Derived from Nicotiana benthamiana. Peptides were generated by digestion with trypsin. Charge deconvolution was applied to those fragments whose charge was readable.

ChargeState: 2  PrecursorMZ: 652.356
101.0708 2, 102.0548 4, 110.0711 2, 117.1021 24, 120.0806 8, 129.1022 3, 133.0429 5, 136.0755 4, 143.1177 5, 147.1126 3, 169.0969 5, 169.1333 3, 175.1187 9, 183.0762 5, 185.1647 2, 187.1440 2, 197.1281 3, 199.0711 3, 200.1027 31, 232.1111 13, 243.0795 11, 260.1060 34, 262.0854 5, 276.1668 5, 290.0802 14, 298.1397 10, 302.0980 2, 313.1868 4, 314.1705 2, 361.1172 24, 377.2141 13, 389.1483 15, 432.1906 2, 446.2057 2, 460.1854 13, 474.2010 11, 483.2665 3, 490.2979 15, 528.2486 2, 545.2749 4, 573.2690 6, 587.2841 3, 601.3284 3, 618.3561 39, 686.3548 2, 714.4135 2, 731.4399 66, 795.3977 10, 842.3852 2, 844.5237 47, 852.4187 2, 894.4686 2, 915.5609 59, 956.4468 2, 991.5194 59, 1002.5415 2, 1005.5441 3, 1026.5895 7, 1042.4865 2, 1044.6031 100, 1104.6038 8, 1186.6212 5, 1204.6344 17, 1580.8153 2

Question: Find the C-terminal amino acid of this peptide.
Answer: R, that is, arginine.

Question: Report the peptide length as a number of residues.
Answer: 11 residues.

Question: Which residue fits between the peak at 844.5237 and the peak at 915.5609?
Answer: The spacing of 71.0372 matches alanine (A), whose residue mass is 71.0371.

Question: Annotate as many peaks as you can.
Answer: 175.12 = y1 +R, 276.17 = y2 +T, 377.21 = y3 +T, 490.30 = y4 +I, 618.36 = y5 +Q, 731.44 = y6 +L, 844.52 = y7 +L, 915.56 = y8 +A, 1044.60 = y9 +E, 1204.63 = y10 +C(+57.02), 260.11 = b2 +VC(+57.02), 389.15 = b3 +E, 460.19 = b4 +A, 573.27 = b5 +L, 686.35 = b6 +L, 601.33 = y5-NH3, 714.41 = y6-NH3, 1026.59 = y9-H2O, 1186.62 = y10-H2O, 232.11 = a2, 432.19 = a4, 545.27 = a5, 262.09 = int(C(+57.02)E-CO), 290.08 = int(C(+57.02)E), 314.17 = int(EAL), 361.12 = int(C(+57.02)EA), 474.20 = int(C(+57.02)EAL), 101.07 = Q immonium, 102.05 = E immonium, 133.04 = C(cam) immonium

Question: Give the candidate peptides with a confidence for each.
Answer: {"VC(+57.02)EALLQITTR": "99%"}

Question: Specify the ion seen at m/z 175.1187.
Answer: You are looking at y1 at m/z 175.1187, which corresponds to the last residue (R), charge 1+.

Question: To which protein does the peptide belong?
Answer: KH domain-containing protein At4g18375-like (LOC104240439, A0A1U7Y474, Nicotiana sylvestris), residues 462 to 472; the same sequence is also encoded elsewhere (other genes: 2).

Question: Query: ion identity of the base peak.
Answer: That's y9 at m/z 1044.6031, in other words the last 9 residues (EALLQITTR), charge 1+.

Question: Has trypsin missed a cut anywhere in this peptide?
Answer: None present.